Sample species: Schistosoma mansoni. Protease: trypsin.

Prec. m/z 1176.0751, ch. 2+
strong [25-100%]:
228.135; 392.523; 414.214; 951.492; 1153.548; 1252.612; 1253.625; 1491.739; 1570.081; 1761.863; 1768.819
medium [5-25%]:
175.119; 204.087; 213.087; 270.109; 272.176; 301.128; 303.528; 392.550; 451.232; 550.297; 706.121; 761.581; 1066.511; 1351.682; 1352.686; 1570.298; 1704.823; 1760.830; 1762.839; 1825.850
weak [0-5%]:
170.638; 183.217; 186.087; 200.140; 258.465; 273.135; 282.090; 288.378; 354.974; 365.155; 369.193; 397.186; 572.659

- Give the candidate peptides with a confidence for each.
  INWLGPDGM[Oxidation]VVSDSSNIVFER
Confidence in the match: 99%

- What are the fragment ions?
  175.119: y1; 200.140: a2; 213.087: internal-PD; 228.135: b2; 270.109: internal-GPD; 273.135: internal-NW-CO; 301.128: internal-NW; 397.186: b3-NH3; 414.214: b3; 451.232: y3; 550.297: y4; 951.492: y8; 1066.511: y9; 1153.548: y10; 1252.612: y11; 1351.682: y12; 1352.686: y12+i; 1491.739: y14-CH4SO

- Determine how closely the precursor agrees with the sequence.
  m/z (calc) = 1176.0704; error = +4.0 ppm.

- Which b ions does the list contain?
  b2 and b3.

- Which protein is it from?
  Basement membrane-specific heparan sulfate proteoglycan core protein (A0A5K4FGK9), residues 426 to 446; it is shared, with other genes numbering 3.